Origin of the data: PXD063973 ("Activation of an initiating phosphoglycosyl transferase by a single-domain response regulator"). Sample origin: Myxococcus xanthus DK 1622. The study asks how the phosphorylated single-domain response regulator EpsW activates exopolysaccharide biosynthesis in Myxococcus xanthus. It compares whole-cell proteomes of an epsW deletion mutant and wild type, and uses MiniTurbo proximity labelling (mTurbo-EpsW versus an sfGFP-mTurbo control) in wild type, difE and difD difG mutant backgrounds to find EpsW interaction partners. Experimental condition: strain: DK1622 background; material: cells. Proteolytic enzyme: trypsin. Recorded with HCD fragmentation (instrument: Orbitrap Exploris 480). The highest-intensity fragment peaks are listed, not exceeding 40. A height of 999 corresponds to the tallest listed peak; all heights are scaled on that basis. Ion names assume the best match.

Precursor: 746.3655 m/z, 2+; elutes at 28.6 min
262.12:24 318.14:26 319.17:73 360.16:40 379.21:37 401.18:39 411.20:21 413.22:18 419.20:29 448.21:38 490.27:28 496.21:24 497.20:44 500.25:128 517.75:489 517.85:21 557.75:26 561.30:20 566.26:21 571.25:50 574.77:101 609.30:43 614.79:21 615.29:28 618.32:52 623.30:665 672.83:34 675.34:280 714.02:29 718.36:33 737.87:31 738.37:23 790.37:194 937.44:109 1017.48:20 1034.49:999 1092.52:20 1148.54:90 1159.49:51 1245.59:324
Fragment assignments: 319.17 [y3], 360.16 [int(PFD)], 448.21 [y4], 517.75 [y10(2+)], 561.30 [y5], 571.25 [int(PNPFD)], 574.77 [y11(2+)], 614.79 [y12-17(2+)], 615.29 [y12-17(2+) isotope], 618.32 [y6], 623.30 [y12(2+)], 672.83 [y13(2+)], 675.34 [y7], 790.37 [y8], 937.44 [y9], 1034.49 [y10], 1148.54 [y11], 1245.59 [y12]
Candidates, best first:
  FVPNPFDGGLEGSR 99%
Mods: none | Chemical formula: C67H98N18O21 | Theoretical neutral mass: 1490.7154 Da | Explained intensity: 83% | Cleavages seen: 11 of 13 | Protein: Non-ribosomal peptide synthetase (MXAN_4296, Q1D4F2) | Taxon: Myxococcus xanthus | Precursor neutral mass: 1490.716 Da